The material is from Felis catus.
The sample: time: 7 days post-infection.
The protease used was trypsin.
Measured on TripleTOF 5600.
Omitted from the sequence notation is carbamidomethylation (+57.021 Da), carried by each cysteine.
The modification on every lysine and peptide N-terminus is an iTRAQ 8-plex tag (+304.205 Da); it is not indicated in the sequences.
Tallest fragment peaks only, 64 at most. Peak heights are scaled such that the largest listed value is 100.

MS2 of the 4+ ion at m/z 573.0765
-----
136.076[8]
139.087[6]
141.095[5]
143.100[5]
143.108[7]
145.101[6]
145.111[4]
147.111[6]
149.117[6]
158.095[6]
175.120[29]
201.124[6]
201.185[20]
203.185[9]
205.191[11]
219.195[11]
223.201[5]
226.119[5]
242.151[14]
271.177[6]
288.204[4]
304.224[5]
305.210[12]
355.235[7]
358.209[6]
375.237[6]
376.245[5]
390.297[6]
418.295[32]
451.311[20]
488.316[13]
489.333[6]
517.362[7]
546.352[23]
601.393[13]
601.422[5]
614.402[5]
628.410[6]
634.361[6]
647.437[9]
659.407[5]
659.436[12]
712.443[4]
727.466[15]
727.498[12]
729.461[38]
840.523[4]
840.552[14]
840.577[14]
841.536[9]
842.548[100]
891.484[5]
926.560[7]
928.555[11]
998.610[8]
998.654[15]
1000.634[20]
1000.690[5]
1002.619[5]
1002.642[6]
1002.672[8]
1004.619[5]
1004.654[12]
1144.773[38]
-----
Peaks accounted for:
| m/z | ion |
|---|---|
| 451.31 | y1 +K |
| 647.44 | y3 +PV |
| 634.36 | b3 +SLE |
| 891.48 | b6 +AEG |
| 136.08 | Imm-Y |
| 305.21 | intact tag |
Best match: SLEAEGFQVTYLPVK
Reliability: 55%
Next best: RLPLGGHFGFLRVCSLR (prob. 10%); something unlisted (prob. 35%)
Measured neutral mass: 2288.277 Da
Likely co-fragmented peptide: LQILSLR (2+), giving y1 175.12, y2 288.20, y3 375.24, y4 488.32, b2 546.35, b3 659.44, y6 729.46